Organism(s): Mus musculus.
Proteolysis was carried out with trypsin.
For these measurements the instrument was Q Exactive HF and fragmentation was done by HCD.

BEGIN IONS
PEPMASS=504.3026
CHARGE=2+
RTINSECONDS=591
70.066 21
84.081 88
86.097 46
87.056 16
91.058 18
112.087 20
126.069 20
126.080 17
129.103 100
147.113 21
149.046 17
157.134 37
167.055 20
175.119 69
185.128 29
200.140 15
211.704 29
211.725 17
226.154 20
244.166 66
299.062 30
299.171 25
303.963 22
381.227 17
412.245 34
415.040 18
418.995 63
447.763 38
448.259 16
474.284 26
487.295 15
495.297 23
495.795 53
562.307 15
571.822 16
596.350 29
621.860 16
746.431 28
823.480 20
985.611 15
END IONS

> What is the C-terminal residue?
Lysine (K)

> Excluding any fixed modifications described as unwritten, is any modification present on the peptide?
None.

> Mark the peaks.
immonium P (70.066), immonium K-NH3 (84.081), immonium L/I (86.097), immonium N (87.056), y1-H2O (129.103), y1 (147.113), a2 (157.134), b2 (185.128), y2-H2O (226.154), y2 (244.166), b3 (299.171), y3 (381.227), y7++ (412.245), y8++ (447.763), prec-H2O++ (495.297), prec-NH3++ (495.795), y5 (596.350), b7-H2O (746.431), y7 (823.480)

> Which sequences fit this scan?
LANLSKHPK
Conf.: 99%

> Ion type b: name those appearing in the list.
b2 and b3.

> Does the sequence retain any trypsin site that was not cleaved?
The sequence shows 1: after K6.